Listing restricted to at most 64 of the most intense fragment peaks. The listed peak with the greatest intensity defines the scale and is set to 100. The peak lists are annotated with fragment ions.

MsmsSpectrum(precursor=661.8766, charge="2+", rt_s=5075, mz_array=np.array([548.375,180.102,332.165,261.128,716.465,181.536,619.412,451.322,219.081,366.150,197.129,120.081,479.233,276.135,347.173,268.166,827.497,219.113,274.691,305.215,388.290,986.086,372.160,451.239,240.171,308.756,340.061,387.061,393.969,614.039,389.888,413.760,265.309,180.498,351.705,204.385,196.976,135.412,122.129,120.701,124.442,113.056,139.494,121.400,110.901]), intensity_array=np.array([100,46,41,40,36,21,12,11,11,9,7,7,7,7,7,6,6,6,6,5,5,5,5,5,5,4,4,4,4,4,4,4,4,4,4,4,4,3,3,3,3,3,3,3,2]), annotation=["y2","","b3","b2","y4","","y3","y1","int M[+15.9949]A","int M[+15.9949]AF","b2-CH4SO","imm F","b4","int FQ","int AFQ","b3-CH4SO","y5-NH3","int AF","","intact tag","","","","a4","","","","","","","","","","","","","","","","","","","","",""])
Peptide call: LM[+15.9949]AFQPAPK[+304.2071]
Match probability: 0.99
Not ruled out: n/a
Elemental formula: C55[13C]7H100N12[15N]2O15S; Intensity explained: 66%; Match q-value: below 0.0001; Protein: Pyrroline-5-carboxylate reductase 2 (Pycr2, Q922Q4); Residues: 108-116; Taxon: Mus musculus; Order not fixed by the main ion series: L1-M2

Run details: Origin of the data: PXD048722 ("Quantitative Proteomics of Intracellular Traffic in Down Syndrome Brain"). Biological source: Mus musculus. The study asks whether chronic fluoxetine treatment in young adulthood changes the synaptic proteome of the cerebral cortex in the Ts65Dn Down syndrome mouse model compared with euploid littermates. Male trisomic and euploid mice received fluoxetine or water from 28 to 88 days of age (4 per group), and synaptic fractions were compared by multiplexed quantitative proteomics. Recorded for this sample: strain: Ts65Dn x B6C3F1 offspring; material: cerebral cortex synaptic fraction; extract: Triton-insoluble synaptic fraction. The proteins underwent trypsin digestion. Analysis was carried out on Orbitrap Fusion.